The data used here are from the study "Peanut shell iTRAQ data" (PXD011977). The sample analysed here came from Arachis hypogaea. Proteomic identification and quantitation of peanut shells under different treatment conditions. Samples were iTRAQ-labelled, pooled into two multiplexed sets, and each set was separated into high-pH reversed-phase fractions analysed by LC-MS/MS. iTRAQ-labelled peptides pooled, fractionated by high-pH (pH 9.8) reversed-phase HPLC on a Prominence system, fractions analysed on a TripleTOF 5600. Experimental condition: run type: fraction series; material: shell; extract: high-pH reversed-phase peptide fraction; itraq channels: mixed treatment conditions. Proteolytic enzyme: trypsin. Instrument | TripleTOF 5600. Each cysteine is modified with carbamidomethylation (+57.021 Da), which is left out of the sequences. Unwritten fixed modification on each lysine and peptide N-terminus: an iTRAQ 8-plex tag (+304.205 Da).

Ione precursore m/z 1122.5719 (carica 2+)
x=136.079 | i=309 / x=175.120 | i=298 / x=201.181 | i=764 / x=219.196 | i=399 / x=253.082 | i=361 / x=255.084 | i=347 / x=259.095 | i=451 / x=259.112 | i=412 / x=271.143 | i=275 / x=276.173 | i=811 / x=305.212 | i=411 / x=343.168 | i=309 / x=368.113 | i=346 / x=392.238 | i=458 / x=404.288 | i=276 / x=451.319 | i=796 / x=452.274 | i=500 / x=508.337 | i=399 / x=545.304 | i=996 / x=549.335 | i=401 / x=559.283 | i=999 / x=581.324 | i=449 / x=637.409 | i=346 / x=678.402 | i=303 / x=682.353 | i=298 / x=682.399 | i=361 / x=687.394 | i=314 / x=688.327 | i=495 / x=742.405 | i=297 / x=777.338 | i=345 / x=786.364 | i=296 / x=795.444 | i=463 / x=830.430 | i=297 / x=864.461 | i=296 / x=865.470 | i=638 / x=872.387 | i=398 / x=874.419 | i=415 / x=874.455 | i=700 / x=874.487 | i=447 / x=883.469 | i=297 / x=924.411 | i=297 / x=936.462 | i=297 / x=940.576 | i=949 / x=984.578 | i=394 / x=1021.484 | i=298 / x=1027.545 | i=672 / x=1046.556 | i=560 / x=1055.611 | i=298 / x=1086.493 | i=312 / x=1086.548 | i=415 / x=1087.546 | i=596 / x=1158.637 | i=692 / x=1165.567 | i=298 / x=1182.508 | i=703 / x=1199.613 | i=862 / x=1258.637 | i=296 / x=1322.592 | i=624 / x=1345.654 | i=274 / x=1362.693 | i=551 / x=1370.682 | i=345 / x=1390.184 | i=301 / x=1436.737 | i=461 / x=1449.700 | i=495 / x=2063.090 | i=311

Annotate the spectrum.
175.12 -> y1, 545.30 -> y4, 874.46 -> y7, 1086.55 -> y9, 1199.61 -> y10, 1362.69 -> y11, 1449.70 -> y12, 452.27 -> b1, 581.32 -> b2, 795.44 -> b4, 1158.64 -> b7, 1345.65 -> y11-NH3, 864.46 -> b5-H2O, 1027.55 -> b6-H2O, 305.21 -> tag ion

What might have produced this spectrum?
{"FETLSYLPDLTDEQLR": "99%"}

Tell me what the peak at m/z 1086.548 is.
The ion y9 gives the peak at m/z 1086.548; it corresponds to the last 9 residues (PDLTDEQLR), charge 1+.

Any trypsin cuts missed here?
No missed sites.

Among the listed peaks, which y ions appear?
y1, y4, y7, y9, y10, y11 and y12.